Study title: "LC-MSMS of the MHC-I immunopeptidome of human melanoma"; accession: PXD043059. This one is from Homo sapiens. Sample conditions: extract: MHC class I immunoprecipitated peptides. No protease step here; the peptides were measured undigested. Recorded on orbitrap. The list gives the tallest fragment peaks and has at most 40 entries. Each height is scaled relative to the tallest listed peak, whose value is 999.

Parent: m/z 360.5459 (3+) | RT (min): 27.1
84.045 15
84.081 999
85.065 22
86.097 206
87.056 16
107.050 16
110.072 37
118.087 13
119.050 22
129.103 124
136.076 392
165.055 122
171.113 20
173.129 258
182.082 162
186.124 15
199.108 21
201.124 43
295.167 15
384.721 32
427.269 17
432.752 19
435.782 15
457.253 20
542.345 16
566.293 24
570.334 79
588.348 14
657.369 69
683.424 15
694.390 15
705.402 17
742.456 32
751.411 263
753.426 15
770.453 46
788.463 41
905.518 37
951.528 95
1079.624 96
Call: KSLGKRDLY, almost certain, 99%
PTMs: none | Molecular formula: C48H82N14O14 | Theoretical neutral mass: 1078.6135 Da | Error: +2.2 ppm | Share of listed intensity explained: 68% | Bonds covered: 7 of 8 | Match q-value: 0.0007 | Protein match: Zinc finger protein 397 (ZNF397, Q8NF99) | Organism: Homo sapiens
What each peak is:
ion	m/z
imm(K-NH3)	84.081
imm(L/I)	86.097
imm(Y)	136.076
y1	182.082
b2-NH3	199.108
y2	295.167
b7-NH3(2+)	384.721
y7(2+)	432.752
int GKRD	457.253
y4	566.293
y5	694.390
y6	751.411
y8	951.528
prec	1079.624